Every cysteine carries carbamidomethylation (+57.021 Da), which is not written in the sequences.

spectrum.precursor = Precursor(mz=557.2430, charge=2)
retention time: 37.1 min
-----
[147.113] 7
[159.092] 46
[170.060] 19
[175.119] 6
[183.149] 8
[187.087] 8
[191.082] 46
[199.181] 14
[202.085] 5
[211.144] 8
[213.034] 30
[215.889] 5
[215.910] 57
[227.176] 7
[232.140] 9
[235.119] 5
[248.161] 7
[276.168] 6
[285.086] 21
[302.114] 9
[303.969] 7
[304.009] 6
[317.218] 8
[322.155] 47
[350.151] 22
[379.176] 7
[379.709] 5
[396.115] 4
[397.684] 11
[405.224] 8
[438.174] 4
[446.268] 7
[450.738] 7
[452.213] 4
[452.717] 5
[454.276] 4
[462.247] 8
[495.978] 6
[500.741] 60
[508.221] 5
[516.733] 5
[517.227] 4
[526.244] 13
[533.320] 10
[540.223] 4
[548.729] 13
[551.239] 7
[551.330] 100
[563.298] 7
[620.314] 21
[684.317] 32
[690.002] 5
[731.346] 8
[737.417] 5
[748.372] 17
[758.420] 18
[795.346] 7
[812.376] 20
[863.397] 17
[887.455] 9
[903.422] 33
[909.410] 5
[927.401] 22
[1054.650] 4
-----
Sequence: WDQGTFM[Oxidation]GR (very high, 99%)
Modifications: oxidation on M7
Error: +0.5 ppm
Bonds covered: 7 of 8
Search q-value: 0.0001
From protein: Sidoreflexin (sfxn3, A1L257)
Species: Danio rerio
Observed mass: 1112.471 Da
Stretches of unproven order: G4-T5
Interpreted peaks: 159.09 -> immonium W | 175.12 -> y1 | 232.14 -> y2 | 302.11 -> b2 | 379.18 -> y3 | 397.68 -> y7-H2O++ | 462.25 -> y4-CH4SO | 526.24 -> y4 | 548.73 -> precursor-NH3++ | 563.30 -> y5-CH4SO | 620.31 -> y6-CH4SO | 684.32 -> y6 | 748.37 -> y7-CH4SO | 795.35 -> y7-NH3 | 812.38 -> y7 | 863.40 -> y8-CH4SO | 927.40 -> y8

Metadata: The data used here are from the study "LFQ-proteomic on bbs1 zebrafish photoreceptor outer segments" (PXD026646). The sample originates from Danio rerio. Outer segments isolated from dissected retinae, sucrose gradient enrichment, iST kit digestion (trypsin), iRT spike-in; nanoLC C18 (M-Class) on Q Exactive HF-X, DDA top20 HCD, label-free quantification. Sample conditions: material: photoreceptor outer segments (retina); genotype: bbs1 knockout; time: adult, 5 months; extract: sucrose gradient enriched outer segments. The digestion used trypsin. Peptide fragmentation: HCD.